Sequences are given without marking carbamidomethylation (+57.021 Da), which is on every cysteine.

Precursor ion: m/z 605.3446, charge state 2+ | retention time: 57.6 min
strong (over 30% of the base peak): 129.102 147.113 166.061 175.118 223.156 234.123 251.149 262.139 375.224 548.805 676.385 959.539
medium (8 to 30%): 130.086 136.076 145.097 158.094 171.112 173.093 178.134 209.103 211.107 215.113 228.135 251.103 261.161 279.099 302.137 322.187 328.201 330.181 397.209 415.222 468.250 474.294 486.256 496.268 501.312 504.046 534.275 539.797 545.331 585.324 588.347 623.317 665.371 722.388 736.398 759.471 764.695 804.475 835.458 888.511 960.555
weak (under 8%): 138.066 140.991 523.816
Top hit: LHAETLAVLDK [0.99]
PTMs: none
Calculated mass: 1208.6765 Da
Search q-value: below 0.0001
Protein: Adenosine 5'-phosphosulfate reductase (cysH, Q1LJI9)
Position in protein: 95-105
Protein's organism: Cupriavidus metallidurans
Neutral mass: 1208.675 Da
What each peak is:
| m/z | ion |
|---|---|
| 129.102 | y1-H2O |
| 130.086 | y1-NH3 |
| 147.113 | y1 |
| 171.112 | internal-AV |
| 209.103 | internal-HA |
| 223.156 | a2 |
| 251.149 | b2 |
| 262.139 | y2 |
| 302.137 | internal-AET |
| 322.187 | b3 |
| 375.224 | y3 |
| 415.222 | internal-AETL |
| 474.294 | y4 |
| 534.275 | b5-H2O |
| 539.797 | y10-H2O^2+ |
| 545.331 | y5 |
| 548.805 | y10^2+ |
| 665.371 | b6 |
| 736.398 | b7 |
| 759.471 | y7 |
| 835.458 | b8 |
| 888.511 | y8 |
| 959.539 | y9 |

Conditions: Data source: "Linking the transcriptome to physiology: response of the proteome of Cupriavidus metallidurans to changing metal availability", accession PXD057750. Organism of origin: Cupriavidus metallidurans CH34. Proteolysis: trypsin. Measured on Orbitrap Exploris 480 (HCD).